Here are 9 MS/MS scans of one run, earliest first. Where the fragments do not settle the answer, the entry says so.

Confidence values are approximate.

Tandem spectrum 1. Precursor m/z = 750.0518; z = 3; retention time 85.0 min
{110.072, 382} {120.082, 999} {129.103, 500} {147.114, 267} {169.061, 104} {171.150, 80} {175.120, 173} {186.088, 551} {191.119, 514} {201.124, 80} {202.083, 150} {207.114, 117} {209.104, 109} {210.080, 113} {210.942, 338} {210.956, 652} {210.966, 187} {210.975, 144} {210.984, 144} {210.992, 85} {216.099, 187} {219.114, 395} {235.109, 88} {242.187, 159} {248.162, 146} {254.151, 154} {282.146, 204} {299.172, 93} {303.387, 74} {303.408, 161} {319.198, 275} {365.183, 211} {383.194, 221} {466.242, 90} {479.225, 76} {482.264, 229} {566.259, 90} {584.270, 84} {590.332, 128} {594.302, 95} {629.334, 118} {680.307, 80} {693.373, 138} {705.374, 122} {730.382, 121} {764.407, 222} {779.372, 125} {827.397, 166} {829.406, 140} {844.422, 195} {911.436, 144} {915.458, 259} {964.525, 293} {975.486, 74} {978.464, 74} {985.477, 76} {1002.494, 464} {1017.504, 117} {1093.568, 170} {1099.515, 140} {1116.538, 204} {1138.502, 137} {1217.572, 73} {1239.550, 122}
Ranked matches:
1) GQLKYPNTDHESLAVQGSFR picked at isotope +1 | confident, 99%
Measured neutral mass: 2247.134 Da (M+1 peak)
Assignments: 110.072: immonium H | 120.082: immonium F | 169.061: b2-NH3 | 175.120: y1 | 186.088: b2 | 282.146: b3-NH3 | 299.172: b3 | 466.242: y4 | 590.332: b5 | 594.302: y5 | 693.373: y6 | 764.407: y7 | 829.406: y15 2+ | 964.525: y9 | 1017.504: b9 | 1093.568: y10

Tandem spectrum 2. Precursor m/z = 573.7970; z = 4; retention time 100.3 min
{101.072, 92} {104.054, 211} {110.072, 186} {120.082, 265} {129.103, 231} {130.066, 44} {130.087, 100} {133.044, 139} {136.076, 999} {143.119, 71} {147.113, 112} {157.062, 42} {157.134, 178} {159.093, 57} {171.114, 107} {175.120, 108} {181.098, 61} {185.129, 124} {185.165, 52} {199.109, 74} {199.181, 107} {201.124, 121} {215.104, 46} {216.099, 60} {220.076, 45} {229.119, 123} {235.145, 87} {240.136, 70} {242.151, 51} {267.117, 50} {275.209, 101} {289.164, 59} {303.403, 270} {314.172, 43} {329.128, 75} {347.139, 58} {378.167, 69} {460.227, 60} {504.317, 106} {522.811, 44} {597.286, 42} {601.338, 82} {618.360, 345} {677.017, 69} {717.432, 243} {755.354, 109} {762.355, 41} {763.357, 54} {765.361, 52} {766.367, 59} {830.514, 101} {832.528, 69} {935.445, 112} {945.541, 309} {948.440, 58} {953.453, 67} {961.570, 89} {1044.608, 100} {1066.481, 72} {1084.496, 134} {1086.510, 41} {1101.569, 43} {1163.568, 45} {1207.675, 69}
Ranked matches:
1) C[+57.0215]SVIHGTPTMYVDLVNTQKK picked at isotope +1 | confident, 99%
Measured neutral mass: 2291.159 Da (M+1 peak)
Assignments: 101.072: immonium Q | 104.054: immonium M | 110.072: immonium H | 129.103: y1-H2O | 130.087: y1-NH3 | 133.044: a1 | 136.076: immonium Y | 147.113: y1 | 171.114: int TP-CO | 181.098: int TP-H2O | 199.109: int TP | 201.124: int DL-CO | 215.104: int VD | 216.099: int NT | 220.076: a2 | 229.119: int DL | 275.209: y2 | 329.128: b3-H2O | 347.139: b3 | 378.167: int YVD | 460.227: b4 | 504.317: y4 | 522.811: y9 2+ | 597.286: b5 | 601.338: y5-NH3 | 618.360: y5 | 717.432: y6 | 755.354: b7 | 830.514: y7 | 935.445: b9-H2O | 945.541: y8 | 953.453: b9 | 1044.608: y9 | 1066.481: b10-H2O | 1084.496: b10 | 1207.675: y10

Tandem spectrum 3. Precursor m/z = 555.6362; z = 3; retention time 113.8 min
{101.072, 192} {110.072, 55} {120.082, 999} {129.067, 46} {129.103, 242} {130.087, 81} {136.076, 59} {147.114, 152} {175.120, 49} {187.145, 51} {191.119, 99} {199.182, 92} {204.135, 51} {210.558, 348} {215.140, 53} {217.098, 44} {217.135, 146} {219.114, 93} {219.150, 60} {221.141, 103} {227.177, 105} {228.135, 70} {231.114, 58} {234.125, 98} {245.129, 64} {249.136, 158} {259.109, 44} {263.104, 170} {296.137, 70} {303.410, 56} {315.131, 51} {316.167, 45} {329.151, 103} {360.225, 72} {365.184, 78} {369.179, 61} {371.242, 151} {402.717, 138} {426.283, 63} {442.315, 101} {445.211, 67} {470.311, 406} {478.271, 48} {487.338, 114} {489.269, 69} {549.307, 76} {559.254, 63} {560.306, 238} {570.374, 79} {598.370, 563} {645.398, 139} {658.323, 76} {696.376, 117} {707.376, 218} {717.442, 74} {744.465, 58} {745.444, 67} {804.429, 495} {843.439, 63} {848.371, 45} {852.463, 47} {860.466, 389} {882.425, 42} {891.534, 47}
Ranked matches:
1) RITVQFDPFAENVK picked at isotope +1 | confident, 99%
Measured neutral mass: 1663.887 Da (M+1 peak)
Assignments: 101.072: immonium Q | 120.082: immonium F | 129.103: y1-H2O | 130.087: y1-NH3 | 147.114: y1 | 187.145: int IT-CO | 191.119: int FA-CO | 215.140: int IT | 217.135: int PF-CO | 219.114: int FA | 228.135: int VQ | 245.129: int PF | 263.104: int FD | 315.131: int AEN | 316.167: int PFA | 360.225: y3 | 371.242: b3 | 402.717: y7 2+ | 442.315: a4 | 445.211: int PFAE | 470.311: b4 | 489.269: y4 | 559.254: int PFAEN | 560.306: y5 | 570.374: a5 | 598.370: b5 | 658.323: int PFAENV | 707.376: y6 | 717.442: a6 | 745.444: b6 | 804.429: y7 | 843.439: b7-NH3 | 860.466: b7

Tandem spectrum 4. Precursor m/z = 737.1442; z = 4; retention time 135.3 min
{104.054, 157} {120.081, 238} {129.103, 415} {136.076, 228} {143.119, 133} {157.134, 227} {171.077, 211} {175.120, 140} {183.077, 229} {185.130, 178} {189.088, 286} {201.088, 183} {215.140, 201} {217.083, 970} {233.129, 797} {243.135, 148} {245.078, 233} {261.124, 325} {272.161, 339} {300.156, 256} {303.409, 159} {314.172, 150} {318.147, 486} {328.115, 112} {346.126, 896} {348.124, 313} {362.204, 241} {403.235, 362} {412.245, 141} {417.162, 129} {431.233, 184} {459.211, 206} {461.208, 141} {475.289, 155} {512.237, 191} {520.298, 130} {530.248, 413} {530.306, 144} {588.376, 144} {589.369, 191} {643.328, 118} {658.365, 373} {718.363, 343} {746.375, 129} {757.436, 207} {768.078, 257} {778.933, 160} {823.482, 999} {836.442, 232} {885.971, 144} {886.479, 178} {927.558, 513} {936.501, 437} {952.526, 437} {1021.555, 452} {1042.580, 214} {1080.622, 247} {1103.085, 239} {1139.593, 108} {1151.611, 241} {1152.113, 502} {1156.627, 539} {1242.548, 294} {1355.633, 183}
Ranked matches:
1) TDEIAIPYGITVDFDTLKEPHTVTLR picked at isotope +1 | confident, 99%
Measured neutral mass: 2944.548 Da (M+1 peak)
Assignments: 120.081: immonium F | 136.076: immonium Y | 157.134: int IA-CO | 175.120: y1 | 185.130: int IA | 189.088: a2 | 215.140: int IT | 217.083: b2 | 233.129: int PY-CO | 243.135: int EI | 245.078: int DE | 261.124: int PY | 272.161: int GIT | 314.172: int EIA | 318.147: int PYG | 328.115: b3-H2O | 346.126: b3 | 403.235: y7-H2O 2+ | 412.245: y7 2+ | 431.233: int IPYG | 459.211: b4 | 512.237: b5-H2O | 530.248: b5 | 589.369: y5 | 643.328: b6 | 768.078: y20 3+ | 778.933: y13 2+ | 823.482: y7 | 836.442: y14 2+ | 885.971: y15 2+ | 886.479: y15 2+ 13C | 936.501: y16 2+ | 952.526: y8 | 1021.555: y18 2+ | 1080.622: y9 | 1103.085: y19 2+ | 1151.611: y20 2+ | 1152.113: y20 2+ 13C

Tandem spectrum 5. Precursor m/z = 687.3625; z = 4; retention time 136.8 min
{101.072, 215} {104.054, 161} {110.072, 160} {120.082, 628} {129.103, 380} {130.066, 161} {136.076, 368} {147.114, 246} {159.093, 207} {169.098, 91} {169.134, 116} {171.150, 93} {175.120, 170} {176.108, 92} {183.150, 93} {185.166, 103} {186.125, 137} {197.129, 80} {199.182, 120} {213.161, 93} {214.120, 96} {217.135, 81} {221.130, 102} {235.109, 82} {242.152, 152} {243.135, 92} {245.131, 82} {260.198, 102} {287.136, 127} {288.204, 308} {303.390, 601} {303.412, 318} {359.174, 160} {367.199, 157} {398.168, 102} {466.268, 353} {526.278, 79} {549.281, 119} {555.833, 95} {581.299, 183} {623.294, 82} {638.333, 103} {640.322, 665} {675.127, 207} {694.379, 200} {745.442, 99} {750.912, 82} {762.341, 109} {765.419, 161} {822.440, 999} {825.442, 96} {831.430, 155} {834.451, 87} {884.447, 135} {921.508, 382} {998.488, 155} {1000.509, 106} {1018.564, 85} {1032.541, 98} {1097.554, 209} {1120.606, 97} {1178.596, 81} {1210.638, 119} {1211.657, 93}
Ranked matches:
1) KPNWNPFNVLQTNAAQVGALDVGYK picked at isotope +2 | likely, 75%
2) KPNWNPFNVLQTN[+0.9840]AAQVGALDVGYK picked at isotope +1 | unlikely, 15%
A deamidated peptide is hard to tell from a heavier isotope of the unmodified one.
Measured neutral mass: 2745.421 Da (M+2 peak)
Assignments (first sequence): 101.072: immonium Q | 120.082: immonium F | 129.103: y1-H2O | 136.076: immonium Y | 147.114: y1 | 159.093: immonium W | 185.166: int VL-CO | 186.125: int NV-CO | 213.161: int VL | 214.120: int NV | 217.135: int PF-CO | 242.152: int LQ | 245.131: int PF | 287.136: int TNA | 359.174: int NPF | 367.199: y3 | 466.268: y4 | 526.278: b4 | 549.281: b9 2+ | 581.299: y5 | 623.294: b5-NH3 | 640.322: b5 | 694.379: y6 | 765.419: y7 | 822.440: y8 | 884.447: b7 | 921.508: y9 | 998.488: b8 | 1032.541: y10-NH3 | 1097.554: b9 | 1120.606: y11 | 1210.638: b10

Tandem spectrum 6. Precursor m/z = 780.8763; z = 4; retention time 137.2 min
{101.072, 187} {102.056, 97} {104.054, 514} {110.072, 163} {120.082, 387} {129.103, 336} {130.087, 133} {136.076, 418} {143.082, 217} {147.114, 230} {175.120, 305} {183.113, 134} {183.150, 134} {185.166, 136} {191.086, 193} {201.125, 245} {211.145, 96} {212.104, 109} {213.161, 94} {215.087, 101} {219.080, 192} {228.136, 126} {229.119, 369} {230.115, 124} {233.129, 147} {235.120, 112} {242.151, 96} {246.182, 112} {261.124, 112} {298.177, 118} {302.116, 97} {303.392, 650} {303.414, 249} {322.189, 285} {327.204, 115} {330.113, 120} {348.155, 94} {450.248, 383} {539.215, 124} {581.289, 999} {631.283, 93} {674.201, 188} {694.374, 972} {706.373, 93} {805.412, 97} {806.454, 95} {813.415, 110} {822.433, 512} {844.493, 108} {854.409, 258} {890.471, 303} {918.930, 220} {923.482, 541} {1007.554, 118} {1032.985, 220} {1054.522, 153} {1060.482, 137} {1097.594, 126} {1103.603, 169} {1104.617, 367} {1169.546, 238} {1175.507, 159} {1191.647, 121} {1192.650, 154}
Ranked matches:
1) SMTESLKIPHFAYSDEIDMTQLMQFR picked at isotope +2 | confident, 99%
Measured neutral mass: 3119.476 Da (M+2 peak)
Assignments: 101.072: immonium Q | 102.056: immonium E | 104.054: immonium M | 110.072: immonium H | 120.082: immonium F | 136.076: immonium Y | 175.120: y1 | 183.113: int SL-H2O | 183.150: int IP-CO | 191.086: a2 | 201.125: int SL | 211.145: int IP | 212.104: int TQ-H2O | 219.080: b2 | 229.119: int ID | 230.115: int TQ | 235.120: int PH | 242.151: int QL | 302.116: b3-H2O | 322.189: y2 | 450.248: y3 | 581.289: y4 | 631.283: b6-H2O | 694.374: y5 | 805.412: y6-NH3 | 822.433: y6 | 854.409: b15 2+ | 890.471: b8 | 918.930: b16 2+ | 923.482: y7 | 1032.985: b18 2+ | 1054.522: y8 | 1169.546: y9

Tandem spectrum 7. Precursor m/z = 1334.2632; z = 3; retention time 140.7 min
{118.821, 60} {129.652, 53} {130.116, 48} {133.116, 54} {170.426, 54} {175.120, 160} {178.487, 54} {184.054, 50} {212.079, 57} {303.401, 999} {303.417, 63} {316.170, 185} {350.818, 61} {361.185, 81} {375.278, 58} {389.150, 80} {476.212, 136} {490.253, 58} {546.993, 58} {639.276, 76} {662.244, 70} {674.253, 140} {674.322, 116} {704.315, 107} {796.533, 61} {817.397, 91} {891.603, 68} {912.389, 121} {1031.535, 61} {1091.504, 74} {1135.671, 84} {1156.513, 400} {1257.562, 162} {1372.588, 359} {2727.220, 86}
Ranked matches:
1) MLAIC[+57.0215]DISADPGGSIEFMNEC[+57.0215]TTIDTPFC[+57.0215]LYDADR picked at isotope +2 | probable, 85%
Measured neutral mass: 3999.768 Da (M+2 peak)
Assignments: 175.120: y1 | 316.170: b3 | 361.185: y3 | 389.150: int IC[+57.0215]D | 476.212: y4 | 639.276: y5 | 704.315: b6 | 817.397: b7 | 912.389: y7 | 1156.513: y9 | 1257.562: y10 | 1372.588: y11

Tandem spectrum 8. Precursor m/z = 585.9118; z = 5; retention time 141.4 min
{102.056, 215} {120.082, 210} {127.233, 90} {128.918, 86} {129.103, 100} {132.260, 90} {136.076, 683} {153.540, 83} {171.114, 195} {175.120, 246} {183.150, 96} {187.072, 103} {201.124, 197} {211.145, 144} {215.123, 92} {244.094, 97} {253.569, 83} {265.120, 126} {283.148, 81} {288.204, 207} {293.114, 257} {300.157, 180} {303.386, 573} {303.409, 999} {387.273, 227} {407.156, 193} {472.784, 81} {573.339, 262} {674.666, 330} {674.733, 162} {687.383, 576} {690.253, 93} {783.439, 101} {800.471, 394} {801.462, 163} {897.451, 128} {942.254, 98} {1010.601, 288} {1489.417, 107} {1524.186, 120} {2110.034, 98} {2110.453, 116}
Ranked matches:
1) LGEPSEYAHLVQAIYENPLLNGEVIR picked at isotope +1 | probable, 85%
Measured neutral mass: 2924.523 Da (M+1 peak)
Assignments: 102.056: immonium E | 136.076: immonium Y | 171.114: b2 | 175.120: y1 | 288.204: y2 | 300.157: b3 | 387.273: y3 | 407.156: int YEN | 573.339: y5 | 687.383: y6 | 783.439: y7-NH3 | 800.471: y7 | 1010.601: y9

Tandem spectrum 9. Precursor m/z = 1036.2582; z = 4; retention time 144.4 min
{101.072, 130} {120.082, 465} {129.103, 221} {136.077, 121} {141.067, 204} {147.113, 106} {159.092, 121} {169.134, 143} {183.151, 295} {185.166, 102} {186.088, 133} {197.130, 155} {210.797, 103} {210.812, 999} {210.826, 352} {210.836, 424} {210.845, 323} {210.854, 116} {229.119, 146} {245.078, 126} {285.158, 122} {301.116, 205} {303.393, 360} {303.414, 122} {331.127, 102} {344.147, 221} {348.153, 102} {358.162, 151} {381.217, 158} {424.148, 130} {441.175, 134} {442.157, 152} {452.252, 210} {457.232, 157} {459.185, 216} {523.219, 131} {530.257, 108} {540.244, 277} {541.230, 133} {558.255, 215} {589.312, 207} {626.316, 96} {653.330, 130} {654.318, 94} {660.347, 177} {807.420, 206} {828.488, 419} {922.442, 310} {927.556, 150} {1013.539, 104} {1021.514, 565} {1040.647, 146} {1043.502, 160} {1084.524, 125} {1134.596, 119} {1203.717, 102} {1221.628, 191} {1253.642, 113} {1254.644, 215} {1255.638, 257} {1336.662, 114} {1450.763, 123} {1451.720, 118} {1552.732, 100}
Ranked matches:
1) GTDGQVIDEVINDFKGPGIALGMFNTDDSIVDFAHASFK picked at isotope +1 | likely, 80%
2) GTDGQVIDEVIN[+0.9840]DFKGPGIALGMFNTDDSIVDFAHASFK | unlikely, 5%
A deamidated peptide is hard to tell from a heavier isotope of the unmodified one.
Measured neutral mass: 4141.004 Da (M+1 peak)
Assignments (first sequence): 101.072: immonium Q | 120.082: immonium F | 129.103: y1-H2O | 141.067: b2-H2O | 147.113: y1 | 285.158: int GQV | 301.116: int DGQ | 331.127: b4 | 344.147: int DEV | 358.162: int IDE | 381.217: y3 | 441.175: b5-H2O | 442.157: b5-NH3 | 452.252: y4 | 457.232: int VIDE | 459.185: b5 | 530.257: a6 | 540.244: b6-H2O | 541.230: b6-NH3 | 558.255: b6 | 589.312: y5 | 653.330: b7-H2O | 654.318: b7-NH3 | 660.347: y6 | 807.420: y7 | 922.442: y8 | 1021.514: y9 | 1084.524: y20-H2O 2+ | 1134.596: y10 | 1221.628: y11 | 1336.662: y12 | 1552.732: y14

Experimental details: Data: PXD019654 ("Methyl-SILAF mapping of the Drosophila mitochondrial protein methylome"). Source organism: Drosophila melanogaster. The digesting enzyme was trypsin. Fragmentation | HCD.